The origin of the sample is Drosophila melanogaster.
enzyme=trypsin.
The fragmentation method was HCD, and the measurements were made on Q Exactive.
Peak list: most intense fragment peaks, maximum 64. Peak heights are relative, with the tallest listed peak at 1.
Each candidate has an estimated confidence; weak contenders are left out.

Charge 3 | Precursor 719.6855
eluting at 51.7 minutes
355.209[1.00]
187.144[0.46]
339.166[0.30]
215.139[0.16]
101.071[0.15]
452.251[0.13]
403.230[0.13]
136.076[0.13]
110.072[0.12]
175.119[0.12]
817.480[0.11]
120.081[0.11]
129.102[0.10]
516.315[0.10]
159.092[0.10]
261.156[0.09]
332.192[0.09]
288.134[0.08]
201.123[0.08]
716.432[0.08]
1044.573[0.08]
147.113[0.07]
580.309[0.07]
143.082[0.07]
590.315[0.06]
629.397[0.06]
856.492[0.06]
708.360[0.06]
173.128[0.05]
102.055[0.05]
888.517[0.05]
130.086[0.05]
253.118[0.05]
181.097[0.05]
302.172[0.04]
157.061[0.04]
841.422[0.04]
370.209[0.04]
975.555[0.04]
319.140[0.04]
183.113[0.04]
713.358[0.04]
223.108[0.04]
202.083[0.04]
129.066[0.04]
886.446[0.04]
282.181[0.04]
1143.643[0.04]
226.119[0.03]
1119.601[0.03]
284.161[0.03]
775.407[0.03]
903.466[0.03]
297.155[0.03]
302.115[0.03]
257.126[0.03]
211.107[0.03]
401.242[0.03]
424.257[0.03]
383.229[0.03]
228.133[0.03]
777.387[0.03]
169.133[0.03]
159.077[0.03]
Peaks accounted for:
y1: 147.113
y3: 261.156
y4: 332.192
y5: 403.230
y6: 516.315
y7: 629.397
y8: 716.432
y9: 817.480
y10: 888.517
y11: 975.555
y13: 1119.601
b2: 215.139
b3: 302.172
y1-H2O: 129.102
y1-NH3: 130.086
y12-H2O: 1044.573
b3-H2O: 284.161
a2: 187.144
internal AAGG: 257.126
imm(Q): 101.071
imm(E): 102.055
Ranking:
- TLSGSSM(ox)QETGSSATSLLAAGGK | 0.99
Elemental formula: C86H149N25O37S
Monoisotopic mass: 2156.0267 Da
Precursor error: +3.7 ppm
Bond coverage: 13 of 22
Residues whose order the peaks leave open: T1-L2, G4-T10, G11-S12